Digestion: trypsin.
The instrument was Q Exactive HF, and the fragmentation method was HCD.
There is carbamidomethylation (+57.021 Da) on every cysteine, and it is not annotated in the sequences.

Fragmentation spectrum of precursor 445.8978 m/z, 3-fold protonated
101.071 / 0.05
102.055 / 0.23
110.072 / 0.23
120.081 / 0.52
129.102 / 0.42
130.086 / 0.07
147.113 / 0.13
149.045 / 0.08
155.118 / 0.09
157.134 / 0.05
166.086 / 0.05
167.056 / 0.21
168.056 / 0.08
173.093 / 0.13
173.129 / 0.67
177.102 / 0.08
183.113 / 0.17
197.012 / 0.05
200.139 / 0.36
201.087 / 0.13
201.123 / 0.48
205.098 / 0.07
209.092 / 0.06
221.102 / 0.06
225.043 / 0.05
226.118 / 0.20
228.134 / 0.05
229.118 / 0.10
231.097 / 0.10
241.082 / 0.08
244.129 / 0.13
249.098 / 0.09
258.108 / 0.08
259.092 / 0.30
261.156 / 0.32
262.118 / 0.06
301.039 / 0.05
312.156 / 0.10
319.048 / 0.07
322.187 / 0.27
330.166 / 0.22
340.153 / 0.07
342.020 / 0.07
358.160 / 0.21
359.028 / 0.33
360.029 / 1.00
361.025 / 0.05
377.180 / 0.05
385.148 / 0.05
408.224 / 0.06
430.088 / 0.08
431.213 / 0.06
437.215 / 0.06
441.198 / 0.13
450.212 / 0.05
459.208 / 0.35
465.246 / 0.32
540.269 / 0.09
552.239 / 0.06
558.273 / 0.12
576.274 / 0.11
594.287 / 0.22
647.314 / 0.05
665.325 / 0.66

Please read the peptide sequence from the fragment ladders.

At charge 3+, a precursor m/z of 445.8978 gives a neutral mass of 1334.672 Da.

y ladder, starting at 19.018 for water plus a proton, read from the C-terminus:
y1 147.113: +128.095 = K
y2 261.156: +114.043 = N
y3 408.224: +147.068 = F
y4 465.246: +57.022 = G
y5 594.287: +129.041 = E
y6 665.325: +71.038 = A
From the end of the y ladder to the whole peptide (MH+): 670.35 = an unassigned stretch

From a start of one proton (1.007), the b ions read from the N-terminal end:
b2 201.123: +200.116 = possibly L/I + S, or T + V
b3 330.166: +129.043 = E
b4 459.208: +129.042 = E
b5 558.273: +99.065 = V

Between the cleavages of b 558.273 and y 665.325, by the precursor mass: 113.09 = L/I

These steps get as far as [gap 200.116]EEVLAEGFNK, leaving the gaps open. L stands for leucine or isoleucine, which have the same mass.

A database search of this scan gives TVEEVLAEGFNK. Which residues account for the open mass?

200.116 Da is TV, whose residues add up to 200.116.
Peptide mass: 1334.672 Da (calculated).

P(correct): 99%
Peak identities: 102.055 is imm. E, 120.081 is imm. F, 129.102 is y1-H2O, 130.086 is y1-NH3, 147.113 is y1, 173.093 is internal AE-CO, 173.129 is a2, 177.102 is internal GF-CO, 183.113 is b2-H2O, 201.087 is internal AE, 201.123 is b2, 205.098 is internal GF, 229.118 is internal VE, 231.097 is internal EE-CO, 241.082 is internal EE-H2O, 244.129 is y2-NH3, 258.108 is internal AEG, 259.092 is internal EE, 261.156 is y2, 262.118 is internal FN, 312.156 is b3-H2O, 330.166 is b3, 340.153 is internal VEE-H2O, 358.160 is internal VEE, 408.224 is y3, 431.213 is a4, 441.198 is b4-H2O, 459.208 is b4, 465.246 is y4, 540.269 is b5-H2O, 558.273 is b5, 576.274 is y5-H2O, 594.287 is y5, 647.314 is y6-H2O, 665.325 is y6